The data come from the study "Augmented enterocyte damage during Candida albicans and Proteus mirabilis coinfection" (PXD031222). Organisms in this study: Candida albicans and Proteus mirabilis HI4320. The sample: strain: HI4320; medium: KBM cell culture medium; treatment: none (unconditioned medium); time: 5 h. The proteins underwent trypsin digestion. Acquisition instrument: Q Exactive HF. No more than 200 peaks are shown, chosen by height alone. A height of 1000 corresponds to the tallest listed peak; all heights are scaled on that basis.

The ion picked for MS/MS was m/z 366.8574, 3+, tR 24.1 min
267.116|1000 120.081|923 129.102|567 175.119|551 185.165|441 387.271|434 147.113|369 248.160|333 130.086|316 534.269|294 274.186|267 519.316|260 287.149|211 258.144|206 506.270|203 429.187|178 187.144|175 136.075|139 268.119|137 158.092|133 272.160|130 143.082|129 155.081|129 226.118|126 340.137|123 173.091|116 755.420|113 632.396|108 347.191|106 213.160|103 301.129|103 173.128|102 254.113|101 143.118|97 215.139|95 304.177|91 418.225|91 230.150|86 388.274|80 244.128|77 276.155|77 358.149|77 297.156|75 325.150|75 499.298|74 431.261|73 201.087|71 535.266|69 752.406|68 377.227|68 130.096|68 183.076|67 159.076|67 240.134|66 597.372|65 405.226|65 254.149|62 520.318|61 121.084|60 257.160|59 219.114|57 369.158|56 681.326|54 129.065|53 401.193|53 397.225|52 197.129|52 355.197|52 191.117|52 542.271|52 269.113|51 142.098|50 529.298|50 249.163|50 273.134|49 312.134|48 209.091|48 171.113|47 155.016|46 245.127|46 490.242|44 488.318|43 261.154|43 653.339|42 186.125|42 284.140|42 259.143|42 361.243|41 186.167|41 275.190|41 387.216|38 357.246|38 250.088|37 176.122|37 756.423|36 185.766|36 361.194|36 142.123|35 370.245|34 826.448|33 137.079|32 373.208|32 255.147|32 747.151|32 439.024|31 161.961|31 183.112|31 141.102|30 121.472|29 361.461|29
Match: FRTEFAAEK
How sure: 99%
Lower-ranked matches: none
PTMs: none
Formula: C50H75N13O15
Precursor error: -0.2 ppm
Protein: Peptidyl-prolyl cis-trans isomerase (fkpA, B4EYW5)
Protein positions: 128-136
Measured neutral mass: 1097.550 Da
Residues the ladder does not order: F1-R2
Assignments: 120.081: imm. F, 121.084: imm. F isotope, 129.102: y1-H2O, 130.086: y1-NH3, 147.113: y1, 258.144: y2-H2O, 276.155: y2, 287.149: b2-NH3, 304.177: b2, 347.191: y3, 377.227: a3, 387.216: b3-H2O, 405.226: b3, 418.225: y4, 506.270: a4, 534.269: b4, 653.339: a5, 681.326: b5
Likely also present: HYGALQGLNK/3 at m/z 367.53, with 261.154: y2, 301.129: b2, 358.149: b3, 429.187: b4, 431.261: y4, 542.271: b5